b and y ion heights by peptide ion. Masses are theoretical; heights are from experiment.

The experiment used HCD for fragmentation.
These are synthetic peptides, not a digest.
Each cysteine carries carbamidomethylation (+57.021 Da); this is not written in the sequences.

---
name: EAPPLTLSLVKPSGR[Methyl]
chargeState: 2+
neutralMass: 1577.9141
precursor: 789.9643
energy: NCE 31
mzs: [189.135, 201.087, 430.241, 536.330, 558.336, 641.398, 657.404, 689.924, 725.443, 770.488, 857.520, 970.604, 1071.652, 1184.736, 1281.789]
intensities: [2, 2, 6, 2, 5, 7, 5, 100, 3, 3, 10, 5, 7, 2, 9]
ann: ["y1", "b2", "y4", "y10++", "y5", "y12++", "y6", "y13++", "y14++", "y7", "y8", "y9", "y10", "y11", "y12"]

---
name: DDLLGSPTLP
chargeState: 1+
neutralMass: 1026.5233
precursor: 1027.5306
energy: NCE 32
mzs: [116.071, 229.155, 231.061, 330.202, 344.145, 427.255, 457.229, 514.251, 601.283, 799.383, 912.467]
intensities: [13, 42, 12, 7, 100, 78, 34, 25, 52, 13, 6]
ann: ["y1", "y2", "b2", "y3", "b3", "y4", "b4", "b5", "b6", "b8", "b9"]

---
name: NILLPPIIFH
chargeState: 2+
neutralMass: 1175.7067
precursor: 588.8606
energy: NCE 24
mzs: [156.077, 228.134, 303.145, 341.218, 362.213, 416.229, 418.755, 454.302, 626.366, 723.419, 836.503, 949.587]
intensities: [2, 76, 2, 100, 17, 2, 1, 21, 2, 73, 16, 23]
ann: ["y1", "b2", "y2", "b3", "y6++", "y3", "y7++", "b4", "y5", "y6", "y7", "y8"]

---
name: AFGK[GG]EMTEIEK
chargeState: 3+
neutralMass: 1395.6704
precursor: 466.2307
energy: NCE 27
mzs: [147.113, 219.113, 259.645, 276.155, 310.169, 324.161, 375.689, 389.239, 518.272, 561.279, 589.790, 619.330, 647.315, 663.324, 750.370, 778.355, 879.403, 1008.445]
intensities: [26, 41, 7, 26, 10, 4, 6, 35, 45, 63, 82, 100, 15, 35, 50, 5, 81, 2]
ann: ["y1", "b2", "y4++", "y2", "y5++", "b5++", "y6++", "y3", "b4", "y8++", "y9++", "y5", "b5", "y10++", "y6", "b6", "b7", "b8"]

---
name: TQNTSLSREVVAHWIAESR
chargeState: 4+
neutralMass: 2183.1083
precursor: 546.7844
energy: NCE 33
mzs: [175.119, 230.114, 262.151, 344.156, 381.201, 391.194, 445.204, 449.730, 462.231, 485.249, 509.252, 513.939, 534.783, 551.634, 575.315, 580.644, 584.317, 608.320, 614.327, 652.341, 695.027, 761.394, 770.405, 826.947, 861.950, 870.463, 888.453, 898.453, 920.987, 969.490, 1068.558, 1286.670]
intensities: [13, 43, 51, 1, 2, 10, 1, 25, 67, 10, 1, 7, 4, 6, 100, 14, 13, 4, 23, 77, 7, 95, 7, 5, 4, 22, 2, 14, 5, 11, 2, 5]
ann: ["y1", "b2", "y2", "b3", "y6++", "y3", "b4", "y7++", "y4", "y8++", "b9++", "y13+++", "y9++", "y14+++", "y5", "y15+++", "y10++", "b11++", "y16+++", "y17+++", "y18+++", "y6", "y13++", "y14++", "b15++", "y15++", "b8", "y7", "y16++", "y8", "y9", "b12"]

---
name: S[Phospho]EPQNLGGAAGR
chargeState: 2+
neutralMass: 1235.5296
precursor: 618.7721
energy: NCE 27
mzs: [175.119, 232.140, 303.178, 374.215, 431.236, 470.752, 488.258, 601.342, 715.385, 749.287, 843.443, 940.496]
intensities: [2, 3, 3, 2, 5, 100, 26, 6, 15, 1, 16, 11]
ann: ["y1", "y2", "y3", "y4", "y5", "y10++", "y6", "y7", "y8", "b6", "y9", "y10"]

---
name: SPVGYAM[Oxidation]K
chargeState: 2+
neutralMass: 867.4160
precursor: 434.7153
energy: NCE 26
mzs: [147.113, 185.092, 284.160, 294.148, 341.182, 342.673, 365.185, 391.199, 528.249, 585.270, 684.339, 781.391]
intensities: [11, 59, 14, 8, 9, 5, 12, 89, 13, 100, 60, 5]
ann: ["y1", "b2", "b3", "y2", "b4", "y6++", "y3", "y7++", "y4", "y5", "y6", "y7"]